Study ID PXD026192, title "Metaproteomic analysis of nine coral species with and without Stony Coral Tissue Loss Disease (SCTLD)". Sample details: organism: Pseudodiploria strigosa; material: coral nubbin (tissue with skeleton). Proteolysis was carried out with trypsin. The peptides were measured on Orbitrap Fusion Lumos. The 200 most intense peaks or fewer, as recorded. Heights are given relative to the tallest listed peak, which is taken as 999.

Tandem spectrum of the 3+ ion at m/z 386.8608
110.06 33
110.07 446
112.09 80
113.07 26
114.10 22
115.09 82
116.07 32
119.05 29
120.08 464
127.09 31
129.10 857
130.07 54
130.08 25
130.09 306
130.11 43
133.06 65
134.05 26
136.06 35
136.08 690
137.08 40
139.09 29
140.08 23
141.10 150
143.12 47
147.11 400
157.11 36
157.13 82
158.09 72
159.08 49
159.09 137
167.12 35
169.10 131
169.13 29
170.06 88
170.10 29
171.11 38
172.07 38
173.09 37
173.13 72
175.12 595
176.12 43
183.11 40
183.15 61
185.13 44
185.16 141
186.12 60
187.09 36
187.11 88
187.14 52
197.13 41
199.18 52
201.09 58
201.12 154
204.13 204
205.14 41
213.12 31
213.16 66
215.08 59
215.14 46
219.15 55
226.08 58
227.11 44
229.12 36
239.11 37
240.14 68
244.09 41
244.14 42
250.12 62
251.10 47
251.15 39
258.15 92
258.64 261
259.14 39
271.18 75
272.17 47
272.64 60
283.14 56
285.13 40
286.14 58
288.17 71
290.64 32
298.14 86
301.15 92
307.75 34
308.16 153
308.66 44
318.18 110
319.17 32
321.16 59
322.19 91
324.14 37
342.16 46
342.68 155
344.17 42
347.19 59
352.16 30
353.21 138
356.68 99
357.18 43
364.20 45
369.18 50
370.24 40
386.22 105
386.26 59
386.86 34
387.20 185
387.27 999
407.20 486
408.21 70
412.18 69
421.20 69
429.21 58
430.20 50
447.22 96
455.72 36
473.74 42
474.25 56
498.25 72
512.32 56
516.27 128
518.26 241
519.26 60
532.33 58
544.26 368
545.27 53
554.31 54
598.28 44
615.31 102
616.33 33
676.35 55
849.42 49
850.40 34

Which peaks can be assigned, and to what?
147.11 -> y1 +K | 204.13 -> y2 +G | 318.18 -> y3 +N | 447.22 -> y4 +E | 518.26 -> y5 +A | 615.31 -> y6 +P | 308.16 -> y6++ | 498.25 -> y9++ +SRH | 251.10 -> b2 +YS | 407.20 -> b3 +R | 544.26 -> b4 +H | 272.64 -> b4++ | 321.16 -> b5++ +P | 356.68 -> b6++ +A | 421.20 -> b7++ +E | 129.10 -> y1-H2O | 130.09 -> y1-NH3 | 186.12 -> y2-H2O | 187.11 -> y2-NH3 | 301.15 -> y3-NH3 | 429.21 -> y4-H2O | 430.20 -> y4-NH3 | 598.28 -> y6-NH3 | 516.27 -> a4 | 298.14 -> PAE internal | 412.18 -> PAEN internal | 110.07 -> Imm-H | 112.09 -> Imm-R-NH3 | 136.08 -> Imm-Y | 137.08 -> Imm-Y 13C | 205.14 -> y2 13C | 308.66 -> y6++ 13C | 357.18 -> b6++ 13C | 408.21 -> b3 13C | 519.26 -> y5 13C | 545.27 -> b4 13C

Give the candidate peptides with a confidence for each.
1) YSRHPAENGK	very strong

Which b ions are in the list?
b2, b3, b4, b5, b6 and b7.

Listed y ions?
y1, y2, y3, y4, y5, y6 and y9.

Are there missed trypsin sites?
1: after R3.